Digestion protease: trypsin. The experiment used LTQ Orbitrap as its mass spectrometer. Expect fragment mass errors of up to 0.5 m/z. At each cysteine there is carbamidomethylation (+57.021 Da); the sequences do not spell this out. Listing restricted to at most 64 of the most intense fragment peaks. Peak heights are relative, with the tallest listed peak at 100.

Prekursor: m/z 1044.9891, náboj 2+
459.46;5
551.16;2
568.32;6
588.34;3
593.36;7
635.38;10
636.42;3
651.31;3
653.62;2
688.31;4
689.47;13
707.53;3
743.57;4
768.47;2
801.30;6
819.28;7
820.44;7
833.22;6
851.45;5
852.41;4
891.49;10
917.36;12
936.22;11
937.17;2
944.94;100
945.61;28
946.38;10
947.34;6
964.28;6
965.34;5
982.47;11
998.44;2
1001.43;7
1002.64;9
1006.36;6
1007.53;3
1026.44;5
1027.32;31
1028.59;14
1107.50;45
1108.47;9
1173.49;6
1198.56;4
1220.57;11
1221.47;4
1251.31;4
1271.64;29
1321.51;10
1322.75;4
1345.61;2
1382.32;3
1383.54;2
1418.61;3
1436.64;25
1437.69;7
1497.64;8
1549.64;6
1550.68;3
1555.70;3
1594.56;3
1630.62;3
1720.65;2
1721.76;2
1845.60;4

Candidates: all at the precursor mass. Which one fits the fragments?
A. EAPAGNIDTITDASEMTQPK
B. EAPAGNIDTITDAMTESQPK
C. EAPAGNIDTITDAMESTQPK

(B)

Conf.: confident, 99%
Peaks accounted for:
| m/z | ion |
|---|---|
| 588.34 | y5 |
| 689.47 | y6 |
| 891.49 | y8 |
| 1006.36 | y9 |
| 1107.50 | y10 |
| 1220.57 | y11 |
| 1321.51 | y12 |
| 1436.64 | y13 |
| 1549.64 | y14 |
| 1720.65 | y16 |
| 944.94 | y18²⁺ |
| 768.47 | b8 |
| 982.47 | b10 |
| 1198.56 | b12 |
| 1630.62 | b16 |
| 1418.61 | y13-H2O |
| 936.22 | y18-H2O²⁺ |
| 635.38 | b7-H2O |
| 851.45 | b9-H2O |
| 1007.53 | y9+i |
| 1108.47 | y10+i |
| 1221.47 | y11+i |
| 1437.69 | y13+i |
| 1550.68 | y14+i |
| 1721.76 | y16+i |